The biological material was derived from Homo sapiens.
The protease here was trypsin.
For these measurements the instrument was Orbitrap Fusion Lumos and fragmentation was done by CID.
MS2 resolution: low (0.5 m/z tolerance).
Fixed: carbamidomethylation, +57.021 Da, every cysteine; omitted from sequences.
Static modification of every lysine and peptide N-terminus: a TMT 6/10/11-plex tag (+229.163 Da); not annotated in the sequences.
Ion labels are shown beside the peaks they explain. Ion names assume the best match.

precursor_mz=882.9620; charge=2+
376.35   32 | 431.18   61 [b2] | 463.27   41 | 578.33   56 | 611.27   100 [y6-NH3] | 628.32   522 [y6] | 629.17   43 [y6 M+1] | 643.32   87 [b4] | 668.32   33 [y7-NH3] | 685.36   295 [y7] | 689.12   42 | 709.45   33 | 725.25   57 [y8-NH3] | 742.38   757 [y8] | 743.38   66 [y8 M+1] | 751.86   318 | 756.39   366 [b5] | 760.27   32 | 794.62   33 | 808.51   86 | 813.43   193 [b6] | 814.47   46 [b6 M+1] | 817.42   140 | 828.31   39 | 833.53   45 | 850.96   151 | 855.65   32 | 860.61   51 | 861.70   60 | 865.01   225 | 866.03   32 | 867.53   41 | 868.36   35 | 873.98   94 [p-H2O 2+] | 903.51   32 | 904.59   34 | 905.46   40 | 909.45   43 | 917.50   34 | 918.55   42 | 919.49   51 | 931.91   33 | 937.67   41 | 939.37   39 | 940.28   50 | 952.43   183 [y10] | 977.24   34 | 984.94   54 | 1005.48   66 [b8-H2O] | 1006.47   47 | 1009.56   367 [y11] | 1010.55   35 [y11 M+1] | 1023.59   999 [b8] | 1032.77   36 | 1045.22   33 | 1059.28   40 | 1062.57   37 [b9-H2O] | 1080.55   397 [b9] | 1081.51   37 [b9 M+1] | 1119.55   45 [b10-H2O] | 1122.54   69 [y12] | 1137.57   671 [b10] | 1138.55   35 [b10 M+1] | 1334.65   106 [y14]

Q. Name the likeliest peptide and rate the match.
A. {"NSPDLGPIGGPPNGML": "firm, 99%"}